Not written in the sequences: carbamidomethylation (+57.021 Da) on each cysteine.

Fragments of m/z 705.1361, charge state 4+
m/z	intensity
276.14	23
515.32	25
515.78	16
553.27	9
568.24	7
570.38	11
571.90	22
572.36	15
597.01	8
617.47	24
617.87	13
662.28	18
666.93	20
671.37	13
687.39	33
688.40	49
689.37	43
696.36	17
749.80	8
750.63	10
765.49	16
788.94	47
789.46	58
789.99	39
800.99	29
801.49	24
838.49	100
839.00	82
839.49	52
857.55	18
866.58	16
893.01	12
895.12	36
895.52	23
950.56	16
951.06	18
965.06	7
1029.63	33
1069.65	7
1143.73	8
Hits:
1. VLGVQALANYIVDEVQDVYRLQGVR | 0.90
Elemental formula: C126H205N35O38
Calculated mass: 2816.5185 Da
Share of listed intensity explained: 29%
Protein: DNA-directed RNA polymerase subunit beta' (rpoC, A0A1E7YXM4)
Taxon: Acidithiobacillus caldus
Order not fixed by the main ion series: V1-A6, L7-N9, D13-E14, Q16-R20, L21-R25
Identified fragments:
276.14	23	?
515.32	25	?
515.78	16	?
553.27	9	?
568.24	7	b6+
570.38	11	?
571.90	22	?
572.36	15	y5+
597.01	8	?
617.47	24	y10++
617.87	13	?
662.28	18	?
666.93	20	y11++
671.37	13	?
687.39	33	?
688.40	49	?
689.37	43	?
696.36	17	?
749.80	8	?
750.63	10	?
765.49	16	?
788.94	47	y13++
789.46	58	?
789.99	39	?
800.99	29	?
801.49	24	?
838.49	100	y14++
839.00	82	?
839.49	52	?
857.55	18	?
866.58	16	b9+
893.01	12	?
895.12	36	y15++
895.52	23	?
950.56	16	?
951.06	18	?
965.06	7	?
1029.63	33	b10+
1069.65	7	?
1143.73	8	?

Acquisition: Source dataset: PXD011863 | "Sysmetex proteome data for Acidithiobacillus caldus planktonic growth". The sample is from Acidithiobacillus caldus. Sample details: material: planktonic cells. Digest: trypsin. These spectra were measured on LTQ Orbitrap Elite. Expect fragment mass errors of up to 0.5 m/z.